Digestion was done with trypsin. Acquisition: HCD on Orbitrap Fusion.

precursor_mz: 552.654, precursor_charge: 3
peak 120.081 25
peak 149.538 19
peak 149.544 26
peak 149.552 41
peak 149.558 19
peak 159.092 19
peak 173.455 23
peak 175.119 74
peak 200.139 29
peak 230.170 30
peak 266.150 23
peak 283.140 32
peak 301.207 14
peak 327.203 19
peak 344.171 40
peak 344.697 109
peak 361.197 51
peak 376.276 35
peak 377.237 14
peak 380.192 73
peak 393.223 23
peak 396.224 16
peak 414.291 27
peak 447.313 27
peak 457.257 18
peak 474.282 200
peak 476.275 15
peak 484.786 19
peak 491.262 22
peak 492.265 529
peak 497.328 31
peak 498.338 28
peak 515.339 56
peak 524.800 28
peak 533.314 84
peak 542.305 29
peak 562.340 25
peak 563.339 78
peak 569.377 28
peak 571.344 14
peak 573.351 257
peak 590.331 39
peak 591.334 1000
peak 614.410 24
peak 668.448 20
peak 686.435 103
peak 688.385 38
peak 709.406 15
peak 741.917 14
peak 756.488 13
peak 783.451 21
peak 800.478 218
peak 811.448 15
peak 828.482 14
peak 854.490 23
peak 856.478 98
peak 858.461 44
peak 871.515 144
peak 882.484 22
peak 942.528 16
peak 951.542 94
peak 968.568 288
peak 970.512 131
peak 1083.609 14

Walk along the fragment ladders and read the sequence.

A precursor at m/z 552.654 with charge 3+ means a neutral mass of 1654.940 Da.

y ladder as read from the C-terminus, with water plus a proton (19.018) as the base:
y1 175.119: +156.101 = R
y2 361.197: +186.078 = W
y3 474.282: +113.085 = L/I
y4 573.351: +99.069 = V
y5 686.435: +113.084 = L/I
y6 800.478: +114.043 = N
y7 871.515: +71.037 = A
y8 968.568: +97.053 = P
Remaining mass between the last y ion and MH+: 687.38 = an unassigned stretch

b fragments, read from the N-terminus, starting with one proton (1.007):
b1 377.237: +376.230 = F with the terminal +229.16
b2 492.265: +115.028 = D
b3 591.334: +99.069 = V
b4 688.385: +97.051 = P
b6 856.478: +168.093 = a gap (could be A + P, in either order)
b7 970.512: +114.034 = N
b8 1083.609: +113.097 = L/I

[TMT6plex]-FDVPPANLVLWR is the matched peptide, and its calculated mass is 1654.940 Da. These steps cannot tell L from I.

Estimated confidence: almost certain, 99%
Peak assignments: 175.12 y1, 361.20 y2, 474.28 y3, 573.35 y4, 686.44 y5, 800.48 y6, 871.52 y7, 968.57 y8, 484.79 y8++, 533.31 y9++, 377.24 b1, 492.27 b2, 591.33 b3, 688.39 b4, 856.48 b6, 970.51 b7, 1083.61 b8, 344.17 y2-NH3, 457.26 y3-NH3, 783.45 y6-NH3, 854.49 y7-NH3, 951.54 y8-NH3, 476.28 y8-NH3++, 524.80 y9-NH3++, 563.34 a3, 942.53 a7, 828.48 parent++, 266.15 internal PPA, 283.14 internal PAN, 327.20 internal NLV, 380.19 internal PPAN, 396.22 internal PANL, 120.08 immonium F, 159.09 immonium W, 230.17 tag ion